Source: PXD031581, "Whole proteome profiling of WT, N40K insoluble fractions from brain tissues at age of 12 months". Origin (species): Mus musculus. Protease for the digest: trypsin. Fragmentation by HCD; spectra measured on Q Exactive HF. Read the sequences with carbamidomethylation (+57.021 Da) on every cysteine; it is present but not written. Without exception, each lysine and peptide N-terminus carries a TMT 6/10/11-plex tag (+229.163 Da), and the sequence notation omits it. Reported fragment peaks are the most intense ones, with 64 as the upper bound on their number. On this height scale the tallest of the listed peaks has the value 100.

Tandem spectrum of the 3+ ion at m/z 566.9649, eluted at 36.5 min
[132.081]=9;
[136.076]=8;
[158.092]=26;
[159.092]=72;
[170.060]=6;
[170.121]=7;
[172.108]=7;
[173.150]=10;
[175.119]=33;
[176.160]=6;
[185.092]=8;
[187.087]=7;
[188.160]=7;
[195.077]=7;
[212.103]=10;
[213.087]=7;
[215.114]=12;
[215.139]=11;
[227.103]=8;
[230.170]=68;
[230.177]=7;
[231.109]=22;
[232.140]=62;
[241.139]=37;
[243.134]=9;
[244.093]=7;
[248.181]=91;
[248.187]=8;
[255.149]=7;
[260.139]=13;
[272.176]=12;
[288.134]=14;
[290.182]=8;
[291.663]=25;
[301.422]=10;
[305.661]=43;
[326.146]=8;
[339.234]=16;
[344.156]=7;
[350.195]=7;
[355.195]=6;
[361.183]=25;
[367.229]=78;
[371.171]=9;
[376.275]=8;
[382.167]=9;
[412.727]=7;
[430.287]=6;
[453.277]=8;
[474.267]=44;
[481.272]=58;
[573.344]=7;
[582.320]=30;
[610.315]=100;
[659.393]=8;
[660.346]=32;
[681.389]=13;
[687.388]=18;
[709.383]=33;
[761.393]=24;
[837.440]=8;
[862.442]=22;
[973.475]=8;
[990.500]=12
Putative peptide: HNEVQTTWLEGR (0.99)
Elemental formula: C71[13C]4H116N21[15N]O23
Theoretical neutral mass: 1697.8688 Da
Precursor error: +2.4 ppm
Cleavages seen: 11 of 11
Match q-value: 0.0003
Protein match: E3 ubiquitin-protein ligase TRIM35 (Trim35, Q8C006)
Residues: 175-186
Organism: Mus musculus
Order not fixed by the main ion series: none
Explained peaks: 158.092 is y1-NH3; 159.092 is Imm-W; 175.119 is y1; 215.114 is y2-NH3; 215.139 is internal-LE-CO; 230.170 is intact tag; 232.140 is y2; 241.139 is b2++; 243.134 is internal-LE; 244.093 is internal-NE; 260.139 is internal-TW-CO; 288.134 is internal-TW; 305.661 is b3++; 339.234 is a1; 344.156 is y3-NH3; 355.195 is b4++; 361.183 is y3; 367.229 is b1; 453.277 is a2; 474.267 is y4; 481.272 is b2; 582.320 is a3; 610.315 is b3; 660.346 is y5; 681.389 is a4; 709.383 is b4; 761.393 is y6; 837.440 is b5; 862.442 is y7; 973.475 is y8-NH3; 990.500 is y8